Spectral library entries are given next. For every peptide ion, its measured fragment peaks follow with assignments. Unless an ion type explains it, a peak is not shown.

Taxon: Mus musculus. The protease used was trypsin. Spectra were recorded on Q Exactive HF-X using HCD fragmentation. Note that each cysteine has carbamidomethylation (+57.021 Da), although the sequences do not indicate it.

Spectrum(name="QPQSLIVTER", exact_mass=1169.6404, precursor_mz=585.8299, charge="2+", ions=[(101.071, 10, "a1"), (102.056, 7, "immonium E"), (175.119, 17, "y1"), (208.108, 23, "b2-18"), (209.092, 8, "b2-17"), (226.119, 14, "b2"), (337.151, 17, "b3-17"), (405.209, 14, "y3"), (424.183, 8, "b4-17"), (464.267, 5, "y8-18(2+)"), (504.279, 29, "y4"), (576.823, 100, "precursor-18(2+)"), (617.362, 35, "y5"), (730.448, 11, "y6"), (817.479, 16, "y7"), (928.503, 6, "y8-17"), (945.536, 16, "y8")])
Estimated confidence: 99%

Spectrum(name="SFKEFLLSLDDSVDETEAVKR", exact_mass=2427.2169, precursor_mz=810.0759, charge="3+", ions=[(102.055, 15, "immonium E"), (120.081, 74, "immonium F"), (173.129, 21, "internal-LS-28"), (175.120, 46, "y1"), (199.181, 24, "internal-LL-28"), (201.124, 28, "internal-LS"), (207.113, 41, "a2"), (227.176, 22, "internal-LL"), (261.159, 15, "internal-FL"), (303.216, 16, "y2"), (473.319, 19, "y4"), (474.244, 33, "y8(2+)"), (492.244, 29, "b4"), (567.294, 16, "y10(2+)"), (602.366, 19, "y5"), (624.804, 29, "y11(2+)"), (639.317, 20, "b5"), (682.328, 19, "y12(2+)"), (703.406, 33, "y6"), (732.048, 21, "y19(3+)"), (738.870, 19, "y13(2+)"), (752.398, 33, "b6"), (782.378, 64, "y14(2+)"), (832.456, 35, "y7"), (838.922, 35, "y15(2+)"), (839.426, 40, "y15(2+) 13C"), (865.492, 31, "b7"), (895.465, 44, "y16(2+)"), (934.500, 20, "b8-18"), (935.481, 18, "b8-17"), (947.480, 100, "y8"), (968.993, 33, "y17(2+)"), (969.499, 45, "y17(2+) 13C"), (1033.530, 49, "y18(2+)"), (1046.540, 27, "y9"), (1097.563, 21, "y19(2+)"), (1133.575, 26, "y10"), (1363.637, 22, "y12")])
Estimated confidence: 90%

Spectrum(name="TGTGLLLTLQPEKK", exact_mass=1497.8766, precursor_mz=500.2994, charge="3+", ions=[(101.071, 16, "immonium Q"), (129.103, 100, "y1-18"), (130.087, 26, "y1-17"), (131.082, 24, "a2"), (147.113, 41, "y1"), (159.077, 36, "b2"), (254.150, 22, "internal-TGL-18"), (272.161, 31, "internal-TGL"), (275.208, 20, "y2"), (284.197, 9, "internal-GLL"), (355.198, 11, "internal-PEK"), (385.245, 9, "internal-TGLL"), (525.305, 14, "b6-18"), (535.335, 10, "y9(2+)"), (612.335, 20, "y5-17"), (620.387, 11, "y11(2+)"), (629.360, 12, "y5"), (739.431, 10, "b8-18"), (742.448, 13, "y6"), (843.496, 38, "y7"), (956.581, 22, "y8"), (1069.667, 12, "y9")])
Estimated confidence: 99%